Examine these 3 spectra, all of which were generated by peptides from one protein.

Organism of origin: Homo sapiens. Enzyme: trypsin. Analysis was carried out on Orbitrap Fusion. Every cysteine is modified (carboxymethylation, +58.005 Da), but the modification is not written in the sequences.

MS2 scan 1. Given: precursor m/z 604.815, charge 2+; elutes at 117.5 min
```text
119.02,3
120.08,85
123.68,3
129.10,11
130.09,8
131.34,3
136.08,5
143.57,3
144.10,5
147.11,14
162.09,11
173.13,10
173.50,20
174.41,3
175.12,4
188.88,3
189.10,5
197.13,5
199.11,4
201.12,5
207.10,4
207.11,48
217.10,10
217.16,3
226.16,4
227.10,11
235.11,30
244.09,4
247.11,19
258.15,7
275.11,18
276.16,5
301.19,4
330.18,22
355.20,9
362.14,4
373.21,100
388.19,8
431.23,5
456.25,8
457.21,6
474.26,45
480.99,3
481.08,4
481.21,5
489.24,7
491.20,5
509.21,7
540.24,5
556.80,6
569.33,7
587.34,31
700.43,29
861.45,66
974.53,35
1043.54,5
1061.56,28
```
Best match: FSLCILTPEK
Probability: 99%
Marked peaks:
120.08  imm F
129.10  y1-H2O
130.09  y1-NH3
147.11  y1
173.13  SL-CO internal
199.11  TP internal
201.12  SL internal
207.11  a2
217.10  b2-H2O
227.10  PE internal
235.11  b2
247.11  LC-CO internal
258.15  y2-H2O
275.11  LC internal
276.16  y2
330.18  b3-H2O
355.20  y3-H2O
362.14  SLC internal
373.21  y3
388.19  LCI internal
431.23  y7++
456.25  y4-H2O
474.26  y4
481.21  a4
489.24  CILT internal
491.20  b4-H2O
509.21  b4
569.33  y5-H2O
587.34  y5
700.43  y6
861.45  y7
974.53  y8
1043.54  y9-H2O
1061.56  y9

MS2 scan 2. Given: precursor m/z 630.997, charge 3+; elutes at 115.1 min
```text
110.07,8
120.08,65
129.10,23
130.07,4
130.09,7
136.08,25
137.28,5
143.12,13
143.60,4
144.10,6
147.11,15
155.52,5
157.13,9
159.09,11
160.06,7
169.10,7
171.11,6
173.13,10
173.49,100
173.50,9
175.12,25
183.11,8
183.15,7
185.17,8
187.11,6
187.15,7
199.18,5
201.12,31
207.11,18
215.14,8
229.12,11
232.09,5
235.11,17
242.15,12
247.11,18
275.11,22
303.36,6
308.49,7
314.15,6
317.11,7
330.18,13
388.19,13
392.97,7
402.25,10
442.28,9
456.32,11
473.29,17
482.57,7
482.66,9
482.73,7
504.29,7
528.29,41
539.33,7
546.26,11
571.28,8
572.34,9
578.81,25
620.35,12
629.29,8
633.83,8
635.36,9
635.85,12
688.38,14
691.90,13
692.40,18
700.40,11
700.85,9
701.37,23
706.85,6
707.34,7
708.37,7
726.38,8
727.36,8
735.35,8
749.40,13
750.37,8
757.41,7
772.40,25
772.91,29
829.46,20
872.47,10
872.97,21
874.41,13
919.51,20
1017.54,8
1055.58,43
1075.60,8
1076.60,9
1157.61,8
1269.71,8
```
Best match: FSLCILTPEKEHFIR
Probability: 99%
Marked peaks:
110.07  imm H
120.08  imm F
175.12  y1
207.11  a2
235.11  b2
330.18  b3-H2O
388.19  LCI internal
528.29  y8++
572.34  y4
578.81  y9++
635.36  y10++
691.90  y11++
692.40  y11++ M+1
701.37  y5
772.40  y12++
772.91  y12++ M+1
829.46  y6
872.47  y14++
872.97  y14++ M+1
1055.58  y8
1269.71  y10

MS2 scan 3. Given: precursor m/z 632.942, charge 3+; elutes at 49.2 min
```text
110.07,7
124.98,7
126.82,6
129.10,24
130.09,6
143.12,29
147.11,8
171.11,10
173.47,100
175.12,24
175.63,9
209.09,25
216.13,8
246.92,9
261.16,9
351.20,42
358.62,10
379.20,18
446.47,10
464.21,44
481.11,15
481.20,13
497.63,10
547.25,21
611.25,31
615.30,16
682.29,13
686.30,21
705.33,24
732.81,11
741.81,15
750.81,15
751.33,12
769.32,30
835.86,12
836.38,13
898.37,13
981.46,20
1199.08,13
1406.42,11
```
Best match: EPGLESKEEESAM[Oxidation]SSDR
Probability: 99%
Marked peaks:
175.12  y1
209.09  b2-H2O
379.20  b4-H2O
464.21  y4
547.25  y5-CH4SO
611.25  y5
682.29  y6
686.30  y12++
705.33  y7-CH4SO
741.81  y13-H2O++
750.81  y13++
769.32  y7
835.86  y15++
898.37  y8
981.46  b9-H2O

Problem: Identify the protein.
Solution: Myosin phosphatase Rho-interacting protein (MPRIP, Q6WCQ1).

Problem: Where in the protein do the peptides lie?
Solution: FSLCILTPEK (117-126), FSLCILTPEKEHFIR (117-131), EPGLESKEEESAMSSDR (238-254).

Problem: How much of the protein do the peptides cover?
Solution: 32 of 1025 amino acid residues (3%).